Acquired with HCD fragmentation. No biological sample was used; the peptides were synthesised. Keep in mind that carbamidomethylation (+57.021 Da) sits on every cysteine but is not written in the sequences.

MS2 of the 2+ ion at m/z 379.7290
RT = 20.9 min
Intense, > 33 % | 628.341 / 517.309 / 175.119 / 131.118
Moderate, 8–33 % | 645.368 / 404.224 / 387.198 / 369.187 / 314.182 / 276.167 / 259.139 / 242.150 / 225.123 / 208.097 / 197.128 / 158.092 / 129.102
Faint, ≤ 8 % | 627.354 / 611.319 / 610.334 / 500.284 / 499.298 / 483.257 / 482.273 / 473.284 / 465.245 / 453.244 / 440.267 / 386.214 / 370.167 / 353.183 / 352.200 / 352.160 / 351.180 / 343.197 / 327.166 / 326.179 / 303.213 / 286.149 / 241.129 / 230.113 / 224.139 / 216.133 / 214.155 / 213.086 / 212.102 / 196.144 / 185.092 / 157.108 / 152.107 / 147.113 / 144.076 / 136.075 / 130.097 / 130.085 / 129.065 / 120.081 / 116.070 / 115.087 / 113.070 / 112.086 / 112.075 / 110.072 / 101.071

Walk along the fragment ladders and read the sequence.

The 2+ precursor at m/z 379.7290 corresponds to a neutral mass of 757.443 Da.

Reading from the C-terminal end, the y series starts at water plus a proton (19.018):
y1 175.119: +156.101 = R
y2 276.167: +101.048 = T
y3 404.224: +128.057 = Q
y4 517.309: +113.085 = L/I
y5 645.368: +128.059 = Q
MH+ - last y ion: 113.08 = L/I

The spectrum is assigned to LQLQTR, calculated mass 757.445 Da. The ladders do not distinguish L from I.

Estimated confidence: secure, 99%
Peak identities:
101.071: imm(Q)
112.086: imm(R-NH3)
157.108: y1-H2O
158.092: y1-NH3
175.119: y1
212.102: internal-QT-H2O
214.155: a2
224.139: b2-H2O
225.123: b2-NH3
230.113: internal-QT
242.150: b2
259.139: y2-NH3
276.167: y2
314.182: y5-H2O++
343.197: internal-LQT
386.214: y3-H2O
387.198: y3-NH3
404.224: y3
499.298: y4-H2O
500.284: y4-NH3
517.309: y4
627.354: y5-H2O
628.341: y5-NH3
645.368: y5